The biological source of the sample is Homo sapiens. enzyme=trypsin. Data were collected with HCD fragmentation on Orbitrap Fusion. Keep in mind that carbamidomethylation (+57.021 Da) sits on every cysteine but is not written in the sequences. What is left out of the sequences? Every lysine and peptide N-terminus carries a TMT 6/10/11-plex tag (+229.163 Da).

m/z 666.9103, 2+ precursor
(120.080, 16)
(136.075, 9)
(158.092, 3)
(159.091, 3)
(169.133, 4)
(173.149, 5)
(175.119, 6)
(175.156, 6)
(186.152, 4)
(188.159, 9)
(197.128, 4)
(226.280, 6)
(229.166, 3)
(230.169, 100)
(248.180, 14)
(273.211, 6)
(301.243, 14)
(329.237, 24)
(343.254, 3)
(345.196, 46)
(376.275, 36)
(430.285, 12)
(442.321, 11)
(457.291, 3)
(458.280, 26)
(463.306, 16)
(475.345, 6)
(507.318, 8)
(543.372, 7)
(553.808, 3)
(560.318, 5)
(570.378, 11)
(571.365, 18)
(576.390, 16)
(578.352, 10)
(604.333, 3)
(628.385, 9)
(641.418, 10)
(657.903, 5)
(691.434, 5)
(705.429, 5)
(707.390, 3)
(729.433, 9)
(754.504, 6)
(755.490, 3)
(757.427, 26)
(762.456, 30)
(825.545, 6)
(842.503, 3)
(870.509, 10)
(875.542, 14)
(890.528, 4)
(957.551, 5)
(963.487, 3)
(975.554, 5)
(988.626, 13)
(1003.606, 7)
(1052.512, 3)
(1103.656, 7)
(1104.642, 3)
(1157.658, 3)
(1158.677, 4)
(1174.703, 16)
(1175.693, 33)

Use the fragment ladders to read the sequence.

The neutral mass calculated from the precursor m/z 666.9103 and charge 2+ is 1331.806 Da.

y series (read from the C-terminus; start 19.018, water plus a proton):
y1 376.275: +357.257 = K(+229.16)
y2 463.306: +87.031 = S
y3 576.390: +113.084 = L/I
y4 705.429: +129.039 = E
y5 762.456: +57.027 = G
y6 875.542: +113.086 = L/I
y7 988.626: +113.084 = L/I
Step from the last y ion to MH+: 344.19 = D with the terminal +229.16

Reading the b ions from the N-terminus, with a proton (1.007) as the start:
b1 345.196: +344.189 = D with the terminal +229.16
b2 458.280: +113.084 = L/I
b3 571.365: +113.085 = L/I
b4 628.385: +57.020 = G
b5 757.427: +129.042 = E
b6 870.509: +113.082 = L/I
b7 957.551: +87.042 = S
Beyond the last b ion, up to the whole peptide (MH+, less water): 357.25 = K(+229.16)

The peptide assignment is DLLGELSK, for which the calculated mass is 1331.807 Da. These steps cannot tell L from I.

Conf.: very high
Ions assigned: 230.169 tag ion; 345.196 b1; 376.275 y1; 430.285 a2; 458.280 b2; 463.306 y2; 543.372 a3; 571.365 b3; 576.390 y3; 628.385 b4; 657.903 precursor-18(2+); 705.429 y4; 729.433 a5; 757.427 b5; 762.456 y5; 870.509 b6; 875.542 y6; 957.551 b7; 988.626 y7